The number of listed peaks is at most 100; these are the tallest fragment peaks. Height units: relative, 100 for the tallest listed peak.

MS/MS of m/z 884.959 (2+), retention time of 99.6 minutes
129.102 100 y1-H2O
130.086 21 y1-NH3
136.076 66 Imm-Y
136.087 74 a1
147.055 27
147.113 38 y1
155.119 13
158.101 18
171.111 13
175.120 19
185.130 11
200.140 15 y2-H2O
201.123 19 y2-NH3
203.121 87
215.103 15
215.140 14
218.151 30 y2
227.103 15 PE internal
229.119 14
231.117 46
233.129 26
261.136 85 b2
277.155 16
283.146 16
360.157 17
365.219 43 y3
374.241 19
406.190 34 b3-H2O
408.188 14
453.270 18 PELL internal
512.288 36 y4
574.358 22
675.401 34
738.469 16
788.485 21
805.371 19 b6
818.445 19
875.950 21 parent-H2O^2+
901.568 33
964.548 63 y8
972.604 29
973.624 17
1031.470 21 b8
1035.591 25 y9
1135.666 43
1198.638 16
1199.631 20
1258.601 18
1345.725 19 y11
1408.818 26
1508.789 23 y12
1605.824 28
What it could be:
1. [+26.0157]-HPYFYAPELLFFAK (weak, 45%)
Precursor neutral mass: 1767.903 Da

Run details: Organism of origin: Homo sapiens. The sample: material: wound fluid; clinical group: fingertip amputation wound; treatment: silicone finger cap. The proteins underwent trypsin digestion. Instrument for these spectra: Q Exactive HF.